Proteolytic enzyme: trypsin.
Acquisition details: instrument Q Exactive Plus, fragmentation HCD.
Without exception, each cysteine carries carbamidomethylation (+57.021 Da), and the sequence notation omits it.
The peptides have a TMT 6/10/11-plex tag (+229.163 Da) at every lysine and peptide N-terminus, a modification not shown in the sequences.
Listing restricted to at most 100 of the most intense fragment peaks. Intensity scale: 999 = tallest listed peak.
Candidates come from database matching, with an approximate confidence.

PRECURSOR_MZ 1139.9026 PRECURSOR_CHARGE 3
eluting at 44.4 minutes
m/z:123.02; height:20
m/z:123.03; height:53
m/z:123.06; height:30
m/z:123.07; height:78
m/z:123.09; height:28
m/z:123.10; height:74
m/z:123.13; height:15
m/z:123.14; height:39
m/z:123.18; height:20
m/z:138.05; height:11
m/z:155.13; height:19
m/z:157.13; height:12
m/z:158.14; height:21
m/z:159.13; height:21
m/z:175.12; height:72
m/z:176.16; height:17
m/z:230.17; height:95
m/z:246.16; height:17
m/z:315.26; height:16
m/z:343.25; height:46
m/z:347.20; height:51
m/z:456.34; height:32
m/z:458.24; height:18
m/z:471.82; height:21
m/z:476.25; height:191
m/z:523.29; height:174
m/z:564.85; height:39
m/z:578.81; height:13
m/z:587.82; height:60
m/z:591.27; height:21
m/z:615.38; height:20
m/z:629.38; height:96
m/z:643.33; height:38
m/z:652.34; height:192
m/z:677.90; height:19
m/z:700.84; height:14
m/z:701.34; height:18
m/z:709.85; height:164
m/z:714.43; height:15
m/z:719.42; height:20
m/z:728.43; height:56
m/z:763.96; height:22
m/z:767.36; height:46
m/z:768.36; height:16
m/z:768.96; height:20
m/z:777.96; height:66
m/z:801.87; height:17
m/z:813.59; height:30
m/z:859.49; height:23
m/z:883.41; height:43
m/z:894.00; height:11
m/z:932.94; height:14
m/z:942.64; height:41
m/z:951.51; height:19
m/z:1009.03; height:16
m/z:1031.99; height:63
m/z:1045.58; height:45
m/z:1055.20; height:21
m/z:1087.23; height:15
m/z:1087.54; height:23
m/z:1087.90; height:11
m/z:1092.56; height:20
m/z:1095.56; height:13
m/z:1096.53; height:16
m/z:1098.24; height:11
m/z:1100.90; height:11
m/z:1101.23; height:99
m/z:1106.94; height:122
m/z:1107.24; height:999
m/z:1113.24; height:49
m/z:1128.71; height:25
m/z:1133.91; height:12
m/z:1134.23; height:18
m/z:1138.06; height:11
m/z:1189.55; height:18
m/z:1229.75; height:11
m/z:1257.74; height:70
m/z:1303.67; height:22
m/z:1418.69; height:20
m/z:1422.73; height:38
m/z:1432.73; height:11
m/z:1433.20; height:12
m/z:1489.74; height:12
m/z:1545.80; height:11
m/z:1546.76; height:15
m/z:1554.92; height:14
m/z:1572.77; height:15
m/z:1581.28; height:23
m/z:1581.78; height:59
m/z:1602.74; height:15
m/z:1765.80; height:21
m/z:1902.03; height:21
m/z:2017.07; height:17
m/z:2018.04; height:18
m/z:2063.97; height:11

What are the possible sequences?
1) LLKEGEEPTVYS[+79.9663]DDEEPKDETAR [0.99]

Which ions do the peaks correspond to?
- y1, 175.12
- y2, 246.16
- y3, 347.20
- y4, 476.25
- y5, 591.27
- y7, 1045.58
- y7^2+, 523.29
- y8^2+, 587.82
- y9, 1303.67
- y9^2+, 652.34
- y10, 1418.69
- y10^2+, 709.85
- y11^2+, 767.36
- b1, 343.25
- b2, 456.34
- b3, 813.59
- b4, 942.64
- b4^2+, 471.82
- b6, 1128.71
- b6^2+, 564.85
- b7, 1257.74
- b7^2+, 629.38
- b8^2+, 677.90
- b9^2+, 728.43
- b10, 1554.92
- b10^2+, 777.96
- b11^2+, 859.49
- y4-H2O, 458.24
- y8-H2O^2+, 578.81
- y9-H2O^2+, 643.33
- y10-H2O^2+, 700.84
- y10-NH3^2+, 701.34
- y12-H3PO4, 1602.74
- y12-H3PO4^2+, 801.87
- y13-H3PO4, 1765.80
- y13-H3PO4^2+, 883.41
- y14-H3PO4^2+, 932.94
- y16-H3PO4^2+, 1031.99
- y19-H3PO4^2+, 1189.55
- b9-H2O^2+, 719.42
- b10-H2O^2+, 768.96
- b12-H3PO4^2+, 894.00
- b13-H3PO4, 1902.03
- b13-H3PO4^2+, 951.51
- b14-H3PO4^2+, 1009.03
- b16-H3PO4^2+, 1138.06
- b19-H3PO4^2+, 1422.73
- a1, 315.26
- a7, 1229.75
- p-H3PO4^3+, 1107.24
- p-NH3^3+, 1134.23
- whole tag, 230.17

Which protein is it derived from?
Membrane-associated progesterone receptor component 1 (Pgrmc1, O55022), residues 170 to 192.